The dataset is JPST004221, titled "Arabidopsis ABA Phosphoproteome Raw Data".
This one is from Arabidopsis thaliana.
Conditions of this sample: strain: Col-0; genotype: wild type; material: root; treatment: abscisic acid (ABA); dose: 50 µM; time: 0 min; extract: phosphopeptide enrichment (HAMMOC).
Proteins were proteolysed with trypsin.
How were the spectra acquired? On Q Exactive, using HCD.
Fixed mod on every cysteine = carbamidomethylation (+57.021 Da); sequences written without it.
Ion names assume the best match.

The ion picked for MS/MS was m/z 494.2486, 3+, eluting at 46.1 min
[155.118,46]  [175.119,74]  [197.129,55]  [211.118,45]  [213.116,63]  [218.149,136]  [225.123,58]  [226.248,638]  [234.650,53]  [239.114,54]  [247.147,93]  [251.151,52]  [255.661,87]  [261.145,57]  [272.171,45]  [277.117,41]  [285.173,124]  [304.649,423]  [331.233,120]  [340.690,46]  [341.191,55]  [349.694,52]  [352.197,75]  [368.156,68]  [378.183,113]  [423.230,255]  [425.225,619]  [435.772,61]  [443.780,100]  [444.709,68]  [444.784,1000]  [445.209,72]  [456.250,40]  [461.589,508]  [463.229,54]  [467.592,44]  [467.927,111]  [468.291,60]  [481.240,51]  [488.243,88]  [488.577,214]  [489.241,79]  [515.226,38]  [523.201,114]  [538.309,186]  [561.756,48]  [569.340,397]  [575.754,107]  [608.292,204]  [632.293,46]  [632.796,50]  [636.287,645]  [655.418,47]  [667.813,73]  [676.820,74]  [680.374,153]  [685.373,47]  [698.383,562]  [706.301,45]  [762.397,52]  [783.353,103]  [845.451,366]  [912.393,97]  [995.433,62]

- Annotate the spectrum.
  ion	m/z
y2 +AK	218.149
y3 +L	331.233
y4 +H	468.291
y4(2+)	234.650
y5 +T	569.340
y5(2+)	285.173
y6 +E	698.383
y6(2+)	349.694
y7 +F	845.451
y7(2+)	423.230
b4	523.201
b5 +L	636.287
b6 +F	783.353
b7 +E	912.393
b9(2+) +TH	575.754
b10(2+) +L	632.293
b11(2+) +A	667.813
y6-H2O	680.374
y6-H2O(2+)	340.690
b2-NH3	211.118
b4-H3PO4	425.225
b4-H3PO4(2+)	213.116
b5-H3PO4	538.309
b6-H3PO4	685.373
b8-H2O	995.433
a5	608.292
precursor-H3PO4(3+)	461.589
precursor-H2O(3+)	488.243
precursor-NH3(3+)	488.577
int TH	239.114
int HL	251.151
int FE	277.117
int THL	352.197
int ETH	368.156
int ETHL	481.240
int FETH	515.226
b10(2+) M+1	632.796

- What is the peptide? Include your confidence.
  - ARS[+79.9663]QLFETHLAK 0.99